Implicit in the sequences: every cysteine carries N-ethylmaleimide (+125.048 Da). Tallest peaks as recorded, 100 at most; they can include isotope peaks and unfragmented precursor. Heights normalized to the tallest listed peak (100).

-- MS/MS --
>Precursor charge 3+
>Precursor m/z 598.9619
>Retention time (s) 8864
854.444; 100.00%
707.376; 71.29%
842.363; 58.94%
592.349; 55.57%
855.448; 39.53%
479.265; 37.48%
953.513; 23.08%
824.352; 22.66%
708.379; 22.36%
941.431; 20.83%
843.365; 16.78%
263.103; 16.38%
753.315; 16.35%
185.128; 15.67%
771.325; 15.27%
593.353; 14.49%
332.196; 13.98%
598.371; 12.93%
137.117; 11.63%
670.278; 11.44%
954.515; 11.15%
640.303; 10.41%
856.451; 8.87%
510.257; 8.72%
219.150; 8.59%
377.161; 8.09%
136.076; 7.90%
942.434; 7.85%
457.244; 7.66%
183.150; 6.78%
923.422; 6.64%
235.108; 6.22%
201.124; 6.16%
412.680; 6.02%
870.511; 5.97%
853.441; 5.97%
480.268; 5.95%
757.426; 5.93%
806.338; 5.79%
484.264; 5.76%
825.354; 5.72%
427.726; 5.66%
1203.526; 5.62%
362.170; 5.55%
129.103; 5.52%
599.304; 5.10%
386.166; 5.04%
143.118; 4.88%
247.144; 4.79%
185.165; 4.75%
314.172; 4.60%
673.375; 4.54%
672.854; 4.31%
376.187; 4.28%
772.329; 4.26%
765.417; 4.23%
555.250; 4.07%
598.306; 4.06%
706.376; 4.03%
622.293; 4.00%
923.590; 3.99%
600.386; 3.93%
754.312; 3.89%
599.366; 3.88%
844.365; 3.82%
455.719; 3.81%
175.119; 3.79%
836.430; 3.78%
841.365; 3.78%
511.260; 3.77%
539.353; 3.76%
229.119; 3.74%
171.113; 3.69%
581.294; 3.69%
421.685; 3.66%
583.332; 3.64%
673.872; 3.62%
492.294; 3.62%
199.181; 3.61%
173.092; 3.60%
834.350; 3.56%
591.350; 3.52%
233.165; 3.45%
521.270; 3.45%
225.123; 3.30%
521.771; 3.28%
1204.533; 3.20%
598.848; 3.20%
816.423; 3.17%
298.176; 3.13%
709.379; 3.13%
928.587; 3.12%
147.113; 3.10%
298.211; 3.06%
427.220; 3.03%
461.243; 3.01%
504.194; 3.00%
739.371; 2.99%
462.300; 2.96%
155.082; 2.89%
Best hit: SDK(+8)TDDTAVFDLFFR(+10) 0.99
Mods: a heavy SILAC label on K3 and a heavy SILAC label on R15; Molecular formula: C68[13C]12H117N13[15N]6O27; Precursor mass error: +2.7 ppm; Explained intensity: 75%; Backbone bonds with an ion: 10 of 14; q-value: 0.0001; Protein: Nicotinate phosphoribosyltransferase (Naprt, Q9VQX4); Residues: 44-58; Taxon: Drosophila melanogaster; Stretches of unproven order: S1-D5
Matched peaks: y6 (854.444), y5 (707.376), b8 (842.363), y4 (592.349), y6 M+1 (855.448), y3 (479.265), y7 (953.513), b8-H2O (824.352), y5 M+1 (708.379), b9 (941.431), b8 M+1 (843.365), int FD (263.103), b7-H2O (753.315), y1 (185.128), b7 (771.325), y4 M+1 (593.353), y2 (332.196), b6 (670.278), y7 M+1 (954.515), y6 M+2 (856.451), int VF-CO (219.150), b7-H2O^2 (377.161), b9 M+1 (942.434), b9-H2O (923.422), int FD-CO (235.108), int DL-CO (201.124), b8-H2O^2 (412.680), y3 M+1 (480.268), b8-H2O M+1 (825.354), y6^2 (427.726), b11 (1203.526), int VFD (362.170), b7^2 (386.166), int AV-CO (143.118), int VF (247.144), int FDL (376.187), b7 M+1 (772.329), b5 (555.250), b7-H2O M+1 (754.312), b8 M+2 (844.365), y6-H2O (836.430), int DL (229.119), int AV (171.113), b8^2 (421.685), int TA (173.092), b11 M+1 (1204.533), y5 M+2 (709.379), int TA-H2O (155.082)

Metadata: Source species: Drosophila melanogaster. Protein cleavage by trypsin. Acquisition details: instrument Q Exactive Plus, fragmentation HCD.